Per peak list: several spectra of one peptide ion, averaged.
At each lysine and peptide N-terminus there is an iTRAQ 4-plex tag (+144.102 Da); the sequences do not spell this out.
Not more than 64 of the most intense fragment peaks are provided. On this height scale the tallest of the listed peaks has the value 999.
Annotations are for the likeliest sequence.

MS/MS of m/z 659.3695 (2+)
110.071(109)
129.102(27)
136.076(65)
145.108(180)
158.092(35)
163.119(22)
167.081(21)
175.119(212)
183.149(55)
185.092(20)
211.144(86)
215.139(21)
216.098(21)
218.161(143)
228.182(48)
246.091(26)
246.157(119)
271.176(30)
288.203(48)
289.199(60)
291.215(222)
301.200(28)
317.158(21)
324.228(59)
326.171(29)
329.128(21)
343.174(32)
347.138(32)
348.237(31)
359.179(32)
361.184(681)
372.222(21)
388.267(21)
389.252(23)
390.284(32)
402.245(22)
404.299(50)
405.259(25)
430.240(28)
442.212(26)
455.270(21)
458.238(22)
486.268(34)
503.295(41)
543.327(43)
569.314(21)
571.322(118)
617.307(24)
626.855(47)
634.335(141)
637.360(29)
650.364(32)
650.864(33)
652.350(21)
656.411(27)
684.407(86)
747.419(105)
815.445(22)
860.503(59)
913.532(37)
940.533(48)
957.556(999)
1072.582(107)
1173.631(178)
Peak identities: 175.12 is y1 +R; 288.20 is y2 +I; 389.25 is y3 +T; 503.30 is y4 +N; 634.34 is y5 +M; 747.42 is y6 +I; 860.50 is y7 +L; 957.56 is y8 +P; 1072.58 is y9 +D; 246.16 is b1 +T; 361.18 is b2 +D; 458.24 is b3 +P; 571.32 is b4 +L; 684.41 is b5 +I; 815.45 is b6 +M; 158.09 is y1-NH3; 271.18 is y2-NH3; 372.22 is y3-NH3; 486.27 is y4-NH3; 617.31 is y5-NH3; 940.53 is y8-NH3; 343.17 is b2-H2O; 218.16 is a1; 430.24 is a3; 543.33 is a4; 656.41 is a5; 650.36 is precursor-H2O++; 183.15 is int(PL-CO); 211.14 is int(PL); 215.14 is int(TI); 216.10 is int(NT); 246.09 is int(MN); 324.23 is int(PLI); 326.17 is int(DPL); 329.13 is int(MNT-H2O); 347.14 is int(MNT); 359.18 is int(IMN); 455.27 is int(PLIM); 569.31 is int(PLIMN); 145.11 is cleaved tag; 650.86 is precursor-H2O++ M+1
Possible sequences: {"TDPLIMNTIR": "99%"}
Chemical formula: C54[13C]3H100N15[15N]O17S
Matched intensity: 77%

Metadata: The sample under study is from Plasmodium falciparum. The technique used to fragment the peptides was HCD.